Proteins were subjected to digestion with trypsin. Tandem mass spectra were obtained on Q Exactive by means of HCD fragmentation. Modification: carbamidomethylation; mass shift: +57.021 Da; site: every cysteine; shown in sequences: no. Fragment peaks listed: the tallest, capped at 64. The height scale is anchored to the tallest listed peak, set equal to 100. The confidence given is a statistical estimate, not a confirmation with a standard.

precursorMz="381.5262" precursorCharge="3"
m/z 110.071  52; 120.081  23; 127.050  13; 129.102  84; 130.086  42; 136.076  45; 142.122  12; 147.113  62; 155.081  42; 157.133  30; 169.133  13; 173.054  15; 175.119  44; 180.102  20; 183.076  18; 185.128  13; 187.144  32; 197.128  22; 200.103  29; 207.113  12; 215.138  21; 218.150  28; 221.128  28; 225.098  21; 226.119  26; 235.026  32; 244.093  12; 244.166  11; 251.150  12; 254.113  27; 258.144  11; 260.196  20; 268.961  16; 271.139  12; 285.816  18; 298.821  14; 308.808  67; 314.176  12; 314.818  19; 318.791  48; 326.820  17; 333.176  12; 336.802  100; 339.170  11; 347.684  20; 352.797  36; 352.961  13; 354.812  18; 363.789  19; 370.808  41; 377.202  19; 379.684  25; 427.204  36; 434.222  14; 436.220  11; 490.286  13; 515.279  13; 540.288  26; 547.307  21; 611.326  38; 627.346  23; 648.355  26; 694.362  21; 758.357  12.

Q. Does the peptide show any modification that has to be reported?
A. Modified: yes (oxidation on M5).

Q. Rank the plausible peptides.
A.
1. EAALM[+15.9949]ALHDR, near certain

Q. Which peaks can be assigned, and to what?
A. {"110.071": "immonium H", "175.119": "y1", "183.076": "b2-18", "254.113": "b3-18", "347.684": "y6-64^2", "379.684": "y6^2", "427.204": "y3", "540.288": "y4", "611.326": "y5", "694.362": "y6-64", "758.357": "y6"}